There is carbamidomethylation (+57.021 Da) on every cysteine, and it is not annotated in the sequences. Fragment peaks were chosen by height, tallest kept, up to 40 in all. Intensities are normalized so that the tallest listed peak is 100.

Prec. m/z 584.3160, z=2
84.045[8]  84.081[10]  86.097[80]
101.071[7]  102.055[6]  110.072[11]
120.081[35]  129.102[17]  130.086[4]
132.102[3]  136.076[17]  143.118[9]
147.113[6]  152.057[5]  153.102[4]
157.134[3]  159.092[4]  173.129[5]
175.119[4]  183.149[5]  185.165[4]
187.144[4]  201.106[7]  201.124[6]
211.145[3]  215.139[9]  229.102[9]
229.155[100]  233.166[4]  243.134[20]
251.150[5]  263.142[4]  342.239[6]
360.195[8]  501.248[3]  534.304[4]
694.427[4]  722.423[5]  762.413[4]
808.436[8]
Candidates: {"IHYSPPLPML": 0.70}
Measured neutral mass: 1166.617 Da
Assignments: Imm-L/I 86.097; Imm-H 110.072; y1 132.102; Imm-Y 136.076; b2 251.150; y2 263.142; y3 360.195; b4 501.248; b7 808.436

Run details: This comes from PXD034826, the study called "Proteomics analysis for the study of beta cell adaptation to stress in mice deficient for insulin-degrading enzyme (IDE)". Origin (species): Mus musculus. The sample: strain: NOD; material: pancreatic islets. Cleaved with trypsin. Mass spectrometer: timsTOF. Note that fragments of known charge are reported as if singly charged.